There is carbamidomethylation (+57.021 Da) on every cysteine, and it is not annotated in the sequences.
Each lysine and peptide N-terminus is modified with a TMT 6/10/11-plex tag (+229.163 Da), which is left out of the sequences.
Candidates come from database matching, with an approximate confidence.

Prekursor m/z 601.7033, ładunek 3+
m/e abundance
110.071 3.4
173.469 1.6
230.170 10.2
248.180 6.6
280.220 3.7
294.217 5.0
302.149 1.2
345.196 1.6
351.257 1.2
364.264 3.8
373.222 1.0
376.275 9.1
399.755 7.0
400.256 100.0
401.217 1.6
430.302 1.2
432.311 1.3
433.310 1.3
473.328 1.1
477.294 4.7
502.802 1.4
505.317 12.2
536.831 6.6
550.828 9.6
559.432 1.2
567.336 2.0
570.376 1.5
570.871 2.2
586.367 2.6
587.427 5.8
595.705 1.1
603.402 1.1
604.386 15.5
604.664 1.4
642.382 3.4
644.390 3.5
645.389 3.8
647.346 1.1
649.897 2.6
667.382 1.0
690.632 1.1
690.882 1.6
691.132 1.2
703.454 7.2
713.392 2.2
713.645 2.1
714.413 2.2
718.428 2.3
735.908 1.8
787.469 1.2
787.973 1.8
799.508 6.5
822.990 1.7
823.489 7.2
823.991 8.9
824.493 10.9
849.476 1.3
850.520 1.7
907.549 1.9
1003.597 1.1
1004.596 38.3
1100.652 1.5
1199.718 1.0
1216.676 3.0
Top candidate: KPDPGFVVEK - high, 99%
Mods: only the fixed ones
Theoretical neutral mass: 1802.0911 Da
Mass error: -1.7 ppm
Matched intensity: 69%
Cleavages seen: 8 of 9
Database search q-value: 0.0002
Taxon: Chaetomium thermophilum
Precursor neutral mass: 1802.088 Da
Order taken from the database: P2-D3
Identified fragments:
whole tag: 230.170
b1++: 294.217
internal PGF: 302.149
y1: 376.275
b3++: 400.256
internal PGFV: 401.217
b5++: 477.294
y7++: 502.802
y2: 505.317
b6++: 550.828
a1: 559.432
b1: 587.427
precursor-H2O+++: 595.705
y3: 604.386
b8++: 649.897
y4: 703.454
b9++: 714.413
b3: 799.508
y5: 850.520
y6: 907.549
y7: 1004.596
b6: 1100.652
b7: 1199.718
y9: 1216.676

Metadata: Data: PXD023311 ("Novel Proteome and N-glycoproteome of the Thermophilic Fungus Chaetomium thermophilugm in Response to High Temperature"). The sample is from Thermochaetoides thermophila. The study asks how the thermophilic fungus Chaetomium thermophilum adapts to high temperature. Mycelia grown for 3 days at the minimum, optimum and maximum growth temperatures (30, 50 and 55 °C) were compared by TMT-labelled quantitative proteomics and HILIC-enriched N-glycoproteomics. The sample: strain: CGMCC 3.17990; material: mycelium; medium: CCM medium; time: 3 days growth; temperature: 30, 50 and 55 °C mixed in one TMT set; fraction: 9. Proteolysis was carried out with trypsin. Acquisition: HCD on Q Exactive Plus.